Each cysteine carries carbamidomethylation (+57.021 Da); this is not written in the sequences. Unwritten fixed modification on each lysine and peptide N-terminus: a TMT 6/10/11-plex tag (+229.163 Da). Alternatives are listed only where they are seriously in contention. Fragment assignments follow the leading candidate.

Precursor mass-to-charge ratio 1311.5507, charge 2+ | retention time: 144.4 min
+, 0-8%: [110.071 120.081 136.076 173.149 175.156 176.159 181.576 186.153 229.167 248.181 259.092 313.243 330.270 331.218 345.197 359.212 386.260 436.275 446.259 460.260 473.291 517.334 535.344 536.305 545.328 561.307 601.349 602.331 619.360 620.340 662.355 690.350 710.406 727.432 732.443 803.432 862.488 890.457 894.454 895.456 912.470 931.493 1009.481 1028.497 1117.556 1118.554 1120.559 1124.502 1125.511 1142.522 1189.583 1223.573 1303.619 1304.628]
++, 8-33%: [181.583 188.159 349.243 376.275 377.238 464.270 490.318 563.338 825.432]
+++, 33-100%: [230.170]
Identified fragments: y1 at 376.275, y2 at 490.318, y3 at 619.360, y4 at 732.443, b1 at 377.238, b2 at 464.270, b3 at 563.338, b4 at 710.406, b5 at 825.432, y2-NH3 at 473.291, y3-H2O at 601.349, y3-NH3 at 602.331, b2-H2O at 446.259, b3-H2O at 545.328, b6-H3PO4 at 894.454, b7-H3PO4 at 1009.481, b8-H3PO4 at 1124.502, a1 at 349.243, a2 at 436.275, a3 at 535.344, EE internal at 259.092, immonium F at 120.081, tag ion at 230.170, b6-H3PO4 M+1 at 895.456, b8-H3PO4 M+1 at 1125.511
First choice: FSVFDS[Phospho]DDNS[Phospho]EEEIENK - secure, 99%
Modifications: phosphorylation on S6 and phosphorylation on S10 | Theoretical neutral mass: 2621.0865 Da | Mass error: +0.1 ppm | Bond coverage: 9 of 16 | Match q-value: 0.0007 | Order not fixed by the main ion series: S6-E13

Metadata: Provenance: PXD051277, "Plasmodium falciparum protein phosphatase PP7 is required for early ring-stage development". The sample was taken from Plasmodium falciparum 3D7. Sample details: strain: 3D7 DiCre PP7-HA:loxP; material: schizonts (saponin-lysed parasite pellet); medium: RPMI 1640 with Albumax II in human erythrocytes; extract: SMOAC phosphopeptide enrichment, basic reversed-phase fractionation; tmt channels: vehicle (DMSO) vs rapamycin-induced PP7 disruption, 5 each; fraction: fraction 4. Peptides were produced with trypsin as the protease. The fragmentation method was HCD, and the measurements were made on Orbitrap Eclipse.